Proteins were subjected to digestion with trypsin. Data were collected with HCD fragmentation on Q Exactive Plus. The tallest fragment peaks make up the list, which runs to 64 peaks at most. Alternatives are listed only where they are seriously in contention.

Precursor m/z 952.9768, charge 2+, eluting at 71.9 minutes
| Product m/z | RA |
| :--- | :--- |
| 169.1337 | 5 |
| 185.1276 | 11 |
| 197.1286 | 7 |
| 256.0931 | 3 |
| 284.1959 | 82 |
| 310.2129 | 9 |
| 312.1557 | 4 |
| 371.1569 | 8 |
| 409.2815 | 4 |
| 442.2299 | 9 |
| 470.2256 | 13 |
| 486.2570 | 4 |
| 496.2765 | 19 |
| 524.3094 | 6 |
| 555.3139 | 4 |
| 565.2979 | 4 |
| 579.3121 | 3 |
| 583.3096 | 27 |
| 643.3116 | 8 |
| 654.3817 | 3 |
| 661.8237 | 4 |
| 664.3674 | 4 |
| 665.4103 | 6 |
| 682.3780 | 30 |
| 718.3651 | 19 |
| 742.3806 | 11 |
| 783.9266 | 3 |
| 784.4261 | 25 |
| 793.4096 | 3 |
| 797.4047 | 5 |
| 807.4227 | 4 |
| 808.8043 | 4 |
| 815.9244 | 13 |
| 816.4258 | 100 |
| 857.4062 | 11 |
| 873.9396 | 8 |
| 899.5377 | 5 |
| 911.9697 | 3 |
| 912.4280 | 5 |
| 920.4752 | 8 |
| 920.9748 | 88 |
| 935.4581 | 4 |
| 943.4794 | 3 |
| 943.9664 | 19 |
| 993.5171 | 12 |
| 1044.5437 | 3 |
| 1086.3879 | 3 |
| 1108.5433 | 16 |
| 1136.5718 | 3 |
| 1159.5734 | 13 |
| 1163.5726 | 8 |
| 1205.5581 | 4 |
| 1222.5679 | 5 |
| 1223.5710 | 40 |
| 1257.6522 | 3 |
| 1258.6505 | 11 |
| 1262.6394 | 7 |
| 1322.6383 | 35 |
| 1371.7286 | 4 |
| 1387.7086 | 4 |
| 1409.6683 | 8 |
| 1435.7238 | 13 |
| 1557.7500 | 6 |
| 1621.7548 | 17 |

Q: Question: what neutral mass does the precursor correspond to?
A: Result 1903.939 Da; calc: (m/z − 1.00728) × 2.

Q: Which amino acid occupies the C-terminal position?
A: Arginine, symbol R.

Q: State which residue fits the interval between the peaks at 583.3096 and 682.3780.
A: They sit 99.0684 apart, and that matches valine (V) (residue mass 99.0684).

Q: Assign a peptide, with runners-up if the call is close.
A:
#1 GTDPVLVDDK[Label:13C(6)15N(2)]DVM[Oxidation]PDVR[Label:13C(6)15N(4)] (confidence 0.99)

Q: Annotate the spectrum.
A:
m/z 169.1337: int(PV-CO)
m/z 185.1276: y1
m/z 197.1286: int(PV)
m/z 256.0931: b3-H2O
m/z 284.1959: y2
m/z 310.2129: int(PVL)
m/z 312.1557: int(DPV)
m/z 371.1569: b4
m/z 409.2815: int(PVLV)
m/z 442.2299: a5
m/z 470.2256: b5
m/z 496.2765: y4
m/z 524.3094: int(PVLVD)
m/z 555.3139: a6
m/z 565.2979: b6-H2O
m/z 579.3121: y5-CH4SO
m/z 583.3096: b6
m/z 643.3116: y5
m/z 654.3817: a7
m/z 661.8237: y11++
m/z 664.3674: b7-H2O
m/z 682.3780: b7
m/z 718.3651: y12++
m/z 742.3806: y6
m/z 784.4261: y14-CH4SO++
m/z 793.4096: y7-CH4SO
m/z 797.4047: b8
m/z 807.4227: y14-H2O++
m/z 816.4258: y14++
m/z 857.4062: y7
m/z 873.9396: y15++
m/z 912.4280: b9
m/z 920.9748: parent-CH4SO++
m/z 943.9664: parent-H2O++
m/z 993.5171: y8
m/z 1044.5437: y9-CH4SO
m/z 1108.5433: y9
m/z 1159.5734: y10-CH4SO
m/z 1163.5726: b11
m/z 1205.5581: y10-H2O
m/z 1223.5710: y10
m/z 1262.6394: b12
m/z 1322.6383: y11
m/z 1371.7286: y12-CH4SO
m/z 1409.6683: b13
m/z 1435.7238: y12
m/z 1557.7500: b15-CH4SO
m/z 1621.7548: b15

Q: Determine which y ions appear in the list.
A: y1, y2, y4, y5, y6, y7, y8, y9, y10, y11, y12, y14 and y15.

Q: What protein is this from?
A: Glucose-6-phosphate isomerase (Pgi, P52029), residues 112 to 128.

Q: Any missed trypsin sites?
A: No missed sites.